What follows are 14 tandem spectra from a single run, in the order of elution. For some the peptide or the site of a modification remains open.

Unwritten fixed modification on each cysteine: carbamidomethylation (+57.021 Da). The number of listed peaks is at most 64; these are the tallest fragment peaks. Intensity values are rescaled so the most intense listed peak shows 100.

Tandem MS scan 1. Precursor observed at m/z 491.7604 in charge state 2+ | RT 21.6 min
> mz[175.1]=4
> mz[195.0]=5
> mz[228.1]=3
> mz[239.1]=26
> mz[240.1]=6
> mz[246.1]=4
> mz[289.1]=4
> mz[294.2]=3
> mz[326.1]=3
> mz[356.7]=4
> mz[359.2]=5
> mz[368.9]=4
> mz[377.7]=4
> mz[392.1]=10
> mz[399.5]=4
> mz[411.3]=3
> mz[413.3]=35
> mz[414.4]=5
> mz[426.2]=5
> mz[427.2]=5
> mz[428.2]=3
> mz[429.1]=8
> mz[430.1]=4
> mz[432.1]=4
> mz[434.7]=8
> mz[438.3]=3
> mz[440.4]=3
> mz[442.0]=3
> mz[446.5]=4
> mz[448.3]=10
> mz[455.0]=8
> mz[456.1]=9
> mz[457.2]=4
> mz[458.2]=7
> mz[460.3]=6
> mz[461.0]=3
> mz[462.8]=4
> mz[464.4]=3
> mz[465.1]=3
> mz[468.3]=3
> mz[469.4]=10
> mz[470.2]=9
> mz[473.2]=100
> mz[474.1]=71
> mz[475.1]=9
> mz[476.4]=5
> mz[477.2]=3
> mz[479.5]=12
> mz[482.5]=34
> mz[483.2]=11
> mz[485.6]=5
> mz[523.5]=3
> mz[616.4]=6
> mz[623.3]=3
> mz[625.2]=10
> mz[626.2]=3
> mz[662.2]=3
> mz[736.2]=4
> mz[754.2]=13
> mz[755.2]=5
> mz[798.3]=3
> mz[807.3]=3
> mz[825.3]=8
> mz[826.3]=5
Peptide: GVAEEHIAR picked at isotope +1
Assignment confidence: 99%
Formula: C41H68N14O14
Peak annotations: y1 = 175.1; y2 = 246.1; y3 = 359.2; y5 = 625.2; y6 = 754.2; y7 = 825.3; y7++ = 413.3; b6 = 623.3; parent-H2O++ = 482.5; y5 isotope = 626.2; y6 isotope = 755.2; y7 isotope = 826.3

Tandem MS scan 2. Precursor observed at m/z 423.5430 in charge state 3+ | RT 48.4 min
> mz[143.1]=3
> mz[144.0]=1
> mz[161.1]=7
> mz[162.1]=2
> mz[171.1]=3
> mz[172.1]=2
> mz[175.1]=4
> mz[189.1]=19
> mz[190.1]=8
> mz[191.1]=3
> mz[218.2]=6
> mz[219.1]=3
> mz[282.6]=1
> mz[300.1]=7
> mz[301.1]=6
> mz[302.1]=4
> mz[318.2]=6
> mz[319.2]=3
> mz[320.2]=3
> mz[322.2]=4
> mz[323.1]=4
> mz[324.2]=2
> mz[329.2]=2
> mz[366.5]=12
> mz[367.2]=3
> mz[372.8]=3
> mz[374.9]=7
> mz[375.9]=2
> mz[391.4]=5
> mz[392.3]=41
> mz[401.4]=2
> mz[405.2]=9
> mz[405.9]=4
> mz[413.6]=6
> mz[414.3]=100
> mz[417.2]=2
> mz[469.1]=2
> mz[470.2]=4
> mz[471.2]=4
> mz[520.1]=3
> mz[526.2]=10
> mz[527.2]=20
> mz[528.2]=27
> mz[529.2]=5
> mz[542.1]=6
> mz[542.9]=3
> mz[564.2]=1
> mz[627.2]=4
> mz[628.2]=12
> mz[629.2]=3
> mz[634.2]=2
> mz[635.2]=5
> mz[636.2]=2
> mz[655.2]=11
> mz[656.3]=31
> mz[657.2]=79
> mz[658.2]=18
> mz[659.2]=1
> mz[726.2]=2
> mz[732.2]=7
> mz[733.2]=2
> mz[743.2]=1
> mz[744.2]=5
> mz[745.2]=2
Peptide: not identified

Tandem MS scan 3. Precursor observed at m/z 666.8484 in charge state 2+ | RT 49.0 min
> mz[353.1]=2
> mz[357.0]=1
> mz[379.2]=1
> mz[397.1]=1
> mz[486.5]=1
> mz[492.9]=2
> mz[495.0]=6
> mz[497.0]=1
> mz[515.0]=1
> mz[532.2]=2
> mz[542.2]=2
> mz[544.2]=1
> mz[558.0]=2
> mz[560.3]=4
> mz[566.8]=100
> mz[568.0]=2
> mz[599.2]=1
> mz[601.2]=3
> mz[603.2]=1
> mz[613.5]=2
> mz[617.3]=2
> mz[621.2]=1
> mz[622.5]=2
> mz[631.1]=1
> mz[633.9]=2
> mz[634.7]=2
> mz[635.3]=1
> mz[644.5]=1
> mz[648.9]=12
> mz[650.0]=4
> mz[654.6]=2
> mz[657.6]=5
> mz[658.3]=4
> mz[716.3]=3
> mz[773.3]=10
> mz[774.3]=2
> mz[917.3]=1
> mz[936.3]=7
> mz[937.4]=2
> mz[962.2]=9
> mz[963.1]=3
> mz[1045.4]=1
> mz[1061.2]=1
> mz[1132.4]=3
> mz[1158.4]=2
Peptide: SLPVYGN[Deamidated]GQQIR
Assignment confidence: 98%
Formula: C58H93N17O19
Peak annotations: y4 = 544.2; y5 = 601.2; y6 = 716.3; y7 = 773.3; y8 = 936.3; y10 = 1132.4; y10++ = 566.8; b5 = 560.3; b6 = 617.3; b5-H2O = 542.2; y7 isotope = 774.3; y8 isotope = 937.4

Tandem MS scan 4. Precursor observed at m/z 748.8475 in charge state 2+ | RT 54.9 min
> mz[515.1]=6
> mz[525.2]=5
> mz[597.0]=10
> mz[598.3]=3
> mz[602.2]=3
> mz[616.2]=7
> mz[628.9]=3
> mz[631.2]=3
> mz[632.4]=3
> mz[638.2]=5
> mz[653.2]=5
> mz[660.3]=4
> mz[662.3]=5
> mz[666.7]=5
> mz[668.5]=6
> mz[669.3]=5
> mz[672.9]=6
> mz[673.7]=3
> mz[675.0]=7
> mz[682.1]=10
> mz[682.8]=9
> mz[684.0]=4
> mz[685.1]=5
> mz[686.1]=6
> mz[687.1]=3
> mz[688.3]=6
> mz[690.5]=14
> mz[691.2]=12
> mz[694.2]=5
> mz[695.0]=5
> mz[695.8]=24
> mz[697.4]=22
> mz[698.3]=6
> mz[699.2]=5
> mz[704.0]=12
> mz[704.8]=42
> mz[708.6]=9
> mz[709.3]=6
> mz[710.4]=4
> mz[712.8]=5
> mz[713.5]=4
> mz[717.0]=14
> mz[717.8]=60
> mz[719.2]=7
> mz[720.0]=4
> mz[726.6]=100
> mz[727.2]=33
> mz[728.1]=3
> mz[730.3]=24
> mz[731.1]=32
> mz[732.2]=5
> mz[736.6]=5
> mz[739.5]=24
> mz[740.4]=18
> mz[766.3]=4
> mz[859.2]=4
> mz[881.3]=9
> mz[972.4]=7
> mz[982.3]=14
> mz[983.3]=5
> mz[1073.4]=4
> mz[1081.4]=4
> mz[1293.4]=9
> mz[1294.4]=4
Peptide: GETQVTDQLTGYGQ
Assignment confidence: 99%
Formula: C62H97N17O26
Peak annotations: y5 = 525.2; y6 = 638.2; y7 = 766.3; y8 = 881.3; y9 = 982.3; y10 = 1081.4; b5 = 515.1; b6 = 616.2; b7 = 731.1; b8 = 859.2; b9 = 972.4; b10 = 1073.4; b12 = 1293.4; parent-H2O++ = 739.5; b7 isotope = 732.2; y9 isotope = 983.3; b12 isotope = 1294.4

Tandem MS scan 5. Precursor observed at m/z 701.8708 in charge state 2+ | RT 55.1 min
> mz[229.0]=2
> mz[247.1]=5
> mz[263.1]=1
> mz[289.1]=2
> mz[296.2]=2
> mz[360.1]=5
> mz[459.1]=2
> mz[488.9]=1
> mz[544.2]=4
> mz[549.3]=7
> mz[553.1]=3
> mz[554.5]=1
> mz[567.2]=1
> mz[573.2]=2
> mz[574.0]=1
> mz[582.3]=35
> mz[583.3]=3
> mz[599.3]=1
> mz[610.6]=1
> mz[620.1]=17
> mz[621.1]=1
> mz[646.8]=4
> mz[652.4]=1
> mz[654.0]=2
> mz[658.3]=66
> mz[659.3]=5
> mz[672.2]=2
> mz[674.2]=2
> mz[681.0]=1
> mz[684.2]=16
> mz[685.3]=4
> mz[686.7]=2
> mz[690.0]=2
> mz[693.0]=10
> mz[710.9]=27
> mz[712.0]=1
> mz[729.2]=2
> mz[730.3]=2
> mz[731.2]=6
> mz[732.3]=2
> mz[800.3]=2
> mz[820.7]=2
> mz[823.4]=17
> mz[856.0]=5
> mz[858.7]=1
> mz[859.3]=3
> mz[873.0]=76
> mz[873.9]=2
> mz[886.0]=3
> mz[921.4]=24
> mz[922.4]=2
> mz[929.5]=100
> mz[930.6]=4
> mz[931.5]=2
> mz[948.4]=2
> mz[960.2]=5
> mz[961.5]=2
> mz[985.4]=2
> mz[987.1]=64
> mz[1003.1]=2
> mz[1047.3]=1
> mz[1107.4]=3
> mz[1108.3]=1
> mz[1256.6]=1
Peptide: [Delta:H(2)C(2)]-VAVFTQGANAEAAK
Assignment confidence: 35%
Next best: something else 65%
Peak annotations: y8 = 731.2; y9 = 859.3; y10 = 960.2; y11 = 1107.4; b3 = 296.2; b5 = 544.2; b10 = 985.4; parent-H2O++ = 693.0; y8 isotope = 732.3; y11 isotope = 1108.3

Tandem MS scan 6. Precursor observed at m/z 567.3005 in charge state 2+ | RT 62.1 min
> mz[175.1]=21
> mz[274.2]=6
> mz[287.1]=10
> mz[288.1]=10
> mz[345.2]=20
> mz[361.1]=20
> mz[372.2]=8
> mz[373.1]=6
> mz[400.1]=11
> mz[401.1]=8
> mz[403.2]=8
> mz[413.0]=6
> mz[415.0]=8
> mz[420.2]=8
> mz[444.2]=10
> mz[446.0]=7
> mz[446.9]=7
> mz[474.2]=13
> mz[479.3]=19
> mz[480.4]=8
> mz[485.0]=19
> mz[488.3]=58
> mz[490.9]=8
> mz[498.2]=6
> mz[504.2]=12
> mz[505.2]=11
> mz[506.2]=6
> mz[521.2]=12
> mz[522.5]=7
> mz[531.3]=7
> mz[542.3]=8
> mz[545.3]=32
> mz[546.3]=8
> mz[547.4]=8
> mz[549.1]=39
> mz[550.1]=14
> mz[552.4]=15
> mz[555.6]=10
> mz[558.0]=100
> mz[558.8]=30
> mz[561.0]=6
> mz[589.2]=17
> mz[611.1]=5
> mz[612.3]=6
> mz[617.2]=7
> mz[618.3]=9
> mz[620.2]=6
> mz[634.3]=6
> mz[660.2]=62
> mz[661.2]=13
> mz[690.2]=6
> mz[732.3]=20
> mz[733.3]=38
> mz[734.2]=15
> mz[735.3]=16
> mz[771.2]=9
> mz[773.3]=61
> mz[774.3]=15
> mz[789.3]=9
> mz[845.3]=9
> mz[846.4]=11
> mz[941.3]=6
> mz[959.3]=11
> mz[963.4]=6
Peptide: TGW[Oxidation]LDTVAVR
Assignment confidence: 75%
Next best: something else 25%
Peak annotations: y1 = 175.1; y2 = 274.2; y3 = 345.2; y4 = 444.2; y5 = 545.3; y6 = 660.2; y7 = 773.3; y8++ = 488.3; b3 = 361.1; b4 = 474.2; b5 = 589.2; b6 = 690.2; b7 = 789.3; b9 = 959.3; b7-H2O = 771.2; b9-H2O = 941.3; parent-H2O++ = 558.0; y5 isotope = 546.3; y6 isotope = 661.2; y7 isotope = 774.3

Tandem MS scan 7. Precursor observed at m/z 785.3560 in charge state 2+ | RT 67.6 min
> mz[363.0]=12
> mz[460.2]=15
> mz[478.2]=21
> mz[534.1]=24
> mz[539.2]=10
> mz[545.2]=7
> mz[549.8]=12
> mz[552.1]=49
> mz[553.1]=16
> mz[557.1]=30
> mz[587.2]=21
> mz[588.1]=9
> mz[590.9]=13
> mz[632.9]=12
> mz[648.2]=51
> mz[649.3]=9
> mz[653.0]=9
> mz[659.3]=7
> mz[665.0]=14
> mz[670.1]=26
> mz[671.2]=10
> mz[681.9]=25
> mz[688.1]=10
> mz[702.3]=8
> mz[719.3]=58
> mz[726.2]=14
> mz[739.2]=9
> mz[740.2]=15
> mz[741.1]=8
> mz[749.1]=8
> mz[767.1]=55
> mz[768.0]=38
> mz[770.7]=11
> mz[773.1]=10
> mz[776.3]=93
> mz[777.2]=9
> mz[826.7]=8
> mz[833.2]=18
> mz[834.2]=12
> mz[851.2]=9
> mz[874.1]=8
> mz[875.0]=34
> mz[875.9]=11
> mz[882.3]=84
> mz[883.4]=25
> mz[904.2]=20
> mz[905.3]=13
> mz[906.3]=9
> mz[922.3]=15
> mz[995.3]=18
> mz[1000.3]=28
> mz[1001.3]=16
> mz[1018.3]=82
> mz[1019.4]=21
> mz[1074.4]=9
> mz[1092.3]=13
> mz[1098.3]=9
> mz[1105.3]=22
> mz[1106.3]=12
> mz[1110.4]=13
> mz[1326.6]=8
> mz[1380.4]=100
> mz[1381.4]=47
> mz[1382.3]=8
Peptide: ENSEDIYAGIEW[Oxidation]K
Assignment confidence: 75%
Next best: something else 25%
Peak annotations: y3 = 478.2; y5 = 648.2; y6 = 719.3; y7 = 882.3; y8 = 995.3; y9 = 1110.4; y11 = 1326.6; b6 = 688.1; b7 = 851.2; b8 = 922.3; b10 = 1092.3; y6-NH3 = 702.3; b5-H2O = 557.1; b6-H2O = 670.1; b7-H2O = 833.2; b8-H2O = 904.2; b10-H2O = 1074.4; b4 or y3-H2O = 460.2; parent-H2O++ = 776.3; y5 isotope = 649.3; y7 isotope = 883.4

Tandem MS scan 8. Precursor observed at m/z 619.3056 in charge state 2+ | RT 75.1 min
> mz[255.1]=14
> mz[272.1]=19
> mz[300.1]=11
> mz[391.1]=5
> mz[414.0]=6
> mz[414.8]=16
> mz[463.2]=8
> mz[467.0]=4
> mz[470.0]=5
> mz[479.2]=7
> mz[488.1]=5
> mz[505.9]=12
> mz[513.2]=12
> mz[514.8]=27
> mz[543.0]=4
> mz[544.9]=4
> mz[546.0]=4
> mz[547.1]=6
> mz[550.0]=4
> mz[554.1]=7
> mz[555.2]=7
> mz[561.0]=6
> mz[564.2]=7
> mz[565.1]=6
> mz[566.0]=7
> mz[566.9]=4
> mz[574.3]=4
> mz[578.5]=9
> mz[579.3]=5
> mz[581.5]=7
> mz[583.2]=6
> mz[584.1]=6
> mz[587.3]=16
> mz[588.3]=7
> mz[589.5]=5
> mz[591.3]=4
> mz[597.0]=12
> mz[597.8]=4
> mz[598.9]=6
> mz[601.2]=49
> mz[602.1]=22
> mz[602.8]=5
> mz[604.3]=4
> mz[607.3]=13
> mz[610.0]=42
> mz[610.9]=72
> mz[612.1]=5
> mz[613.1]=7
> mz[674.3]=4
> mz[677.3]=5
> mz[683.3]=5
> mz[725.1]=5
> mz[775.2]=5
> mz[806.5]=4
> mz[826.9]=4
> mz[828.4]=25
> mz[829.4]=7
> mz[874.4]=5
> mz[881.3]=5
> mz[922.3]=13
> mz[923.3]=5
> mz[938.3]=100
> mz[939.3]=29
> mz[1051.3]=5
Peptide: WLGGM[Oxidation]LTNW[Oxidation]K
Assignment confidence: 65%
Next best: something else 35%
Peak annotations: y3 = 463.2; y4 = 564.2; y5 = 677.3; y7 = 881.3; y8 = 938.3; y9 = 1051.3; b2 = 300.1; b4 = 414.0; b5 = 561.0; b6 = 674.3; b7 = 775.2; y4-NH3 = 547.1; a2 = 272.1; parent-H2O++ = 610.0; y8 isotope = 939.3

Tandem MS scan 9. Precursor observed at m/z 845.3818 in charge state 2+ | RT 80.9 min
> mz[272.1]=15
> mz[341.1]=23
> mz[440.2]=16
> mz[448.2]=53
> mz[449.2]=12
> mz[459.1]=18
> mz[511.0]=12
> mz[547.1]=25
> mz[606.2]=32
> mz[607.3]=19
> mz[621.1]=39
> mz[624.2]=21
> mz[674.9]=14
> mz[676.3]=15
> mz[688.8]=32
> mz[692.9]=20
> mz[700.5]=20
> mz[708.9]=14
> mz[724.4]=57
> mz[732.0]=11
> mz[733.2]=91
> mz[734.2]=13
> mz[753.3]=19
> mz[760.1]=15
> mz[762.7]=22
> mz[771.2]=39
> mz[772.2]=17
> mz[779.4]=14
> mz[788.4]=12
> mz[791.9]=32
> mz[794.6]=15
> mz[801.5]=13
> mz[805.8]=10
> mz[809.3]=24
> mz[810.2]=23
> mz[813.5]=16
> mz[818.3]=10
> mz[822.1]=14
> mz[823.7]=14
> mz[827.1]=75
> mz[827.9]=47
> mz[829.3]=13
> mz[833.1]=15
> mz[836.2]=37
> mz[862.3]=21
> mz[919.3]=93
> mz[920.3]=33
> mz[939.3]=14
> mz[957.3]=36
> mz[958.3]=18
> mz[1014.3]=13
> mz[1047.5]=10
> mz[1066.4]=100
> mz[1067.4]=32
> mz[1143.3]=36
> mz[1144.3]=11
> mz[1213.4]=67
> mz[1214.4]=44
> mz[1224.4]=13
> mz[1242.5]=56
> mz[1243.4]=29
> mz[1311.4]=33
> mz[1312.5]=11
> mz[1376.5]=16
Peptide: EIAYFFGEGEVCP[Oxidation]R
Assignment confidence: 75%
Next best: something else 25%
Peak annotations: y3 = 448.2; y4 = 547.1; y5 = 676.3; y6 = 733.2; y7 = 862.3; y8 = 919.3; y9 = 1066.4; y10 = 1213.4; y11 = 1376.5; y11++ = 688.8; y12++ = 724.4; b5 = 624.2; b6 = 771.2; b8 = 957.3; b9 = 1014.3; b10 = 1143.3; b11 = 1242.5; b4-H2O = 459.1; b5-H2O = 606.2; b6-H2O = 753.3; b8-H2O = 939.3; b11-H2O = 1224.4; parent-H2O++ = 836.2; y3 isotope = 449.2; y6 isotope = 734.2; b6 isotope = 772.2; y8 isotope = 920.3; b8 isotope = 958.3; y9 isotope = 1067.4; b10 isotope = 1144.3; y10 isotope = 1214.4; b11 isotope = 1243.4

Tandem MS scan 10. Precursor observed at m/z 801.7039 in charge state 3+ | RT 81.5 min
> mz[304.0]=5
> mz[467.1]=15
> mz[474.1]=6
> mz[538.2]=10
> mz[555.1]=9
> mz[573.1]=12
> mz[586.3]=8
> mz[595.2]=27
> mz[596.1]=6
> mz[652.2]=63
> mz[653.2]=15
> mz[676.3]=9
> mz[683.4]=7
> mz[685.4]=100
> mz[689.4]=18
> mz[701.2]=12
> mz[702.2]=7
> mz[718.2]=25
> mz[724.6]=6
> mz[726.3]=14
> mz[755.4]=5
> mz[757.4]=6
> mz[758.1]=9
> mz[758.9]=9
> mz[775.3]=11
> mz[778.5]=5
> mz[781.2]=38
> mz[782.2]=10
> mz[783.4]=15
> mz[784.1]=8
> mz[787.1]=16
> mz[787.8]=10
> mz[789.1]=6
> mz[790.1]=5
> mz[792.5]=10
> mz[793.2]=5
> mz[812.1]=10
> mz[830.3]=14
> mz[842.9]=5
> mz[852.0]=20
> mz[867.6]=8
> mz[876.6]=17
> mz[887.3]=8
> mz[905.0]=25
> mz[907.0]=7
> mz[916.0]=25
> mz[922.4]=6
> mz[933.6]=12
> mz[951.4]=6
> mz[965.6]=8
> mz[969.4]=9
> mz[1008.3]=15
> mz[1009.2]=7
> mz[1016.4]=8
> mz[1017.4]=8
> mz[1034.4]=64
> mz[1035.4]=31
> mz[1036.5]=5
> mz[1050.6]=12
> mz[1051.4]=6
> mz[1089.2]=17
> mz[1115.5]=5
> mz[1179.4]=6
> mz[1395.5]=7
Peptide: TLCVVQEGFPTYGGLEGGAM[Dioxidation]ER
Assignment confidence: 90%
Formula: C102H159N27O36S2
Peak annotations: y2 = 304.0; y3 = 467.1; y4 = 538.2; y5 = 595.2; y6 = 652.2; y7 = 781.2; y9 = 951.4; y10 = 1008.3; y11++ = 586.3; y13++ = 685.4; y14++ = 758.9; y15++ = 787.1; y16++ = 852.0; y17++ = 916.0; y18++ = 965.6; b4 = 474.1; b5 = 573.1; b6 = 701.2; b7 = 830.3; b8 = 887.3; b9 = 1034.4; b12 = 1395.5; b14++ = 755.4; b15++ = 812.1; b16++ = 876.6; b17++ = 905.0; b18++ = 933.6; b19++ = 969.4; b20++ = 1050.6; y13-H2O++ = 676.3; y16-H2O++ = 842.9; y17-H2O++ = 907.0; b5-H2O = 555.1; b9-H2O = 1016.4; b12-H2O++ = 689.4; b16-H2O++ = 867.6; y5 isotope = 596.1; y6 isotope = 653.2; b6 isotope = 702.2; y7 isotope = 782.2; y10 isotope = 1009.2; b9 isotope = 1035.4

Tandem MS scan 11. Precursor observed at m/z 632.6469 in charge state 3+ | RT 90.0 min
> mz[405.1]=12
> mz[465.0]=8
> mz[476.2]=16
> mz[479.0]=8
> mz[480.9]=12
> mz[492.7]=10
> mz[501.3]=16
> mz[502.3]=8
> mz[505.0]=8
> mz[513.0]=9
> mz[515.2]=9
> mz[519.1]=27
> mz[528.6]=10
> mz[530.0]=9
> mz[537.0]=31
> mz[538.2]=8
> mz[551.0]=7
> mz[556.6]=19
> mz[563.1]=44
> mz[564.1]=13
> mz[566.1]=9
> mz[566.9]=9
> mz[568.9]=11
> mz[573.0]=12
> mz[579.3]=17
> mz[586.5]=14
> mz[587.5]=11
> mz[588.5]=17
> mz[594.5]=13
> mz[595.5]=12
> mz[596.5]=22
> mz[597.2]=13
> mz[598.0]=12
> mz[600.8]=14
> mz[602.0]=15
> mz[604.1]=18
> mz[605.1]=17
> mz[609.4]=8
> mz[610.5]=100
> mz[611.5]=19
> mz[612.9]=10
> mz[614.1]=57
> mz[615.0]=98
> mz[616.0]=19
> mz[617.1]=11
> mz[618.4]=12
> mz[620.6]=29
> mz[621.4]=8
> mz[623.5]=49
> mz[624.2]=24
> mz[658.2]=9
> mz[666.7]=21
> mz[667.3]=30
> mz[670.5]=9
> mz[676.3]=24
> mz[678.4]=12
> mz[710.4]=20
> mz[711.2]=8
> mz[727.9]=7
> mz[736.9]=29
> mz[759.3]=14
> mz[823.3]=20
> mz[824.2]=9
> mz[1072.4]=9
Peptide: QAQINGLEM[Oxidation]AFLSAEEK picked at isotope +1
Assignment confidence: 90%
Formula: C81H131N21O29S
Peak annotations: y3 = 405.1; y4 = 476.2; y5 = 563.1; y6 = 676.3; y7 = 823.3; y13++ = 727.9; b9++ = 501.3; b10 = 1072.4; b10++ = 537.0; b11++ = 610.5; b12++ = 667.3; b13++ = 710.4; y5 isotope = 564.1; y7 isotope = 824.2

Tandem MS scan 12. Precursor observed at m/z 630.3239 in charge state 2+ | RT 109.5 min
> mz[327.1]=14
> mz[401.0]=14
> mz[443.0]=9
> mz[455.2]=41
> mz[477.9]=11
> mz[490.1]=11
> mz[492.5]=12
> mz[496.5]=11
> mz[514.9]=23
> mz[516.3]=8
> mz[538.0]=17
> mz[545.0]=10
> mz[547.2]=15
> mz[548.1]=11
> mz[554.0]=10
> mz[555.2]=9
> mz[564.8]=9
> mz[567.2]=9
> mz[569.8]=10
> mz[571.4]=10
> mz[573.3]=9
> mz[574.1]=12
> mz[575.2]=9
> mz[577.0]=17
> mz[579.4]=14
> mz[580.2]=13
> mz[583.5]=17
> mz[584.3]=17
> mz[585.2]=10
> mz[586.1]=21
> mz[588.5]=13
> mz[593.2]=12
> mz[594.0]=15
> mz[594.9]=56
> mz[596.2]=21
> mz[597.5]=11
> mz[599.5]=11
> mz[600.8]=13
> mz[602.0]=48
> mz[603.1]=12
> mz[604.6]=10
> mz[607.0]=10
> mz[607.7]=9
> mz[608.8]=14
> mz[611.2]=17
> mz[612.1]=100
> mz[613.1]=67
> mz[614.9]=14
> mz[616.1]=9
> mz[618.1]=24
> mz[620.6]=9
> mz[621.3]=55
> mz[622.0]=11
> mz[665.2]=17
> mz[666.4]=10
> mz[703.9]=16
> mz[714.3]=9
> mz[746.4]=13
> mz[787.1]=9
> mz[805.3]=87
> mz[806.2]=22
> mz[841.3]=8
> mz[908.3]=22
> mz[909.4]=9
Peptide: NVLQPIGWDAF
Assignment confidence: 90%
Formula: C60H86N14O16
Peak annotations: y4 = 538.0; y5 = 594.9; y7 = 805.3; b3 = 327.1; b4 = 455.2; b6 = 665.2; b8 = 908.3; parent-H2O++ = 621.3; y7 isotope = 806.2; b8 isotope = 909.4

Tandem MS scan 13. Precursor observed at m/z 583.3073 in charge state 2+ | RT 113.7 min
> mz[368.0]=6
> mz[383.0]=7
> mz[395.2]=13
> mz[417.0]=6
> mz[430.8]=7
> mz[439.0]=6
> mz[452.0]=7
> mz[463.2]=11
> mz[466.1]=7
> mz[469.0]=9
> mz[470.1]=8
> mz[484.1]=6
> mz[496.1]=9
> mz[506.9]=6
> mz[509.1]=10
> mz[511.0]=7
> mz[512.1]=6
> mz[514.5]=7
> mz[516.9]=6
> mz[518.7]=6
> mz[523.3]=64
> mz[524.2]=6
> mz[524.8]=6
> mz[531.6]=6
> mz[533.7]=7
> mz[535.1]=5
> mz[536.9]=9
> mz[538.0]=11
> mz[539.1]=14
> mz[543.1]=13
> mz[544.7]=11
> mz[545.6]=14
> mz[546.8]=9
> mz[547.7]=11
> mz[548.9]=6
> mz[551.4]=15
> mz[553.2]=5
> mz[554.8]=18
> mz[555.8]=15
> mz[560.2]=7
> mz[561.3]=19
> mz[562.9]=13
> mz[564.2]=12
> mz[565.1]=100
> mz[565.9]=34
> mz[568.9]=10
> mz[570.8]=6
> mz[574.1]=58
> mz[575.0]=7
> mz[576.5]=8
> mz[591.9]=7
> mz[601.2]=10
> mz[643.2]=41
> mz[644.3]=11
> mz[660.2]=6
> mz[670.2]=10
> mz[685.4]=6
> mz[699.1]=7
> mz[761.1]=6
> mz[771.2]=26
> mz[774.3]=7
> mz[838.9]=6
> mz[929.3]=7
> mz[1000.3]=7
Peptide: LAPIGAFGAMAF
Assignment confidence: 99%
Formula: C56H84N12O13S
Peak annotations: y3 = 368.0; y4 = 439.0; y5 = 496.1; y6 = 643.2; y8 = 771.2; b4 = 395.2; b6 = 523.3; b7 = 670.2; parent-H2O++ = 574.1; b6 isotope = 524.2; y6 isotope = 644.3

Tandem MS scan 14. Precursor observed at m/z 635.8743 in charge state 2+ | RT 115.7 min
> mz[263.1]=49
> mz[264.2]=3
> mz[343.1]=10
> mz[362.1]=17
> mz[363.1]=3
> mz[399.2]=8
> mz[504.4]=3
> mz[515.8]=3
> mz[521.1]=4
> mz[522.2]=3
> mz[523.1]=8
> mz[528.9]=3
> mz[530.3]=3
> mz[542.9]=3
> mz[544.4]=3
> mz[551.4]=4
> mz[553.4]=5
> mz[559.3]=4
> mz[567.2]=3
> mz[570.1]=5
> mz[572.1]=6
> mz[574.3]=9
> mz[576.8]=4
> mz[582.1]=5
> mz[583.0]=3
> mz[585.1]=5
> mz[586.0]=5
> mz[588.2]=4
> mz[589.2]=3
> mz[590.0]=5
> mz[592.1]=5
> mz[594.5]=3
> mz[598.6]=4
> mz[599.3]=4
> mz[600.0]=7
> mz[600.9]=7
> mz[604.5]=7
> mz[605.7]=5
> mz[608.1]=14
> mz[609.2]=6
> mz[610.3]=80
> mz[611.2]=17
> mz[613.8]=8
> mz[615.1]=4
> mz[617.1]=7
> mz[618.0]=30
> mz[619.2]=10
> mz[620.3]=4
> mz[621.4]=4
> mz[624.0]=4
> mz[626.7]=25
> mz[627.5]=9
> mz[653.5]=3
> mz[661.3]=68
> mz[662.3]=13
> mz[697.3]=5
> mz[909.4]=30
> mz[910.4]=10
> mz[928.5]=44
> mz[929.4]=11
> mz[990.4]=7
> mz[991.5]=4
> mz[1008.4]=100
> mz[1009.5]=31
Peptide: TLQPGLSLVVPF
Assignment confidence: 80%
Next best: something else 20%
Peak annotations: y2 = 263.1; y3 = 362.1; y5 = 574.3; y6 = 661.3; y9 = 928.5; b3 = 343.1; b6 = 610.3; b7 = 697.3; b9 = 909.4; b10 = 1008.4; b10-H2O = 990.4; parent-H2O++ = 626.7; y3 isotope = 363.1; b6 isotope = 611.2; y6 isotope = 662.3; b9 isotope = 910.4; y9 isotope = 929.4; b10 isotope = 1009.5

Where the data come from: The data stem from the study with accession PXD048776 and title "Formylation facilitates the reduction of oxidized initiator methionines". Biological source: Escherichia coli. The sample: method: C18 nanoLC, Orbitrap Fusion Lumos, positive mode, DDA CID. Proteins were digested with trypsin. Fragmentation was done with CID. Fragment m/z values are accurate only to about 0.5.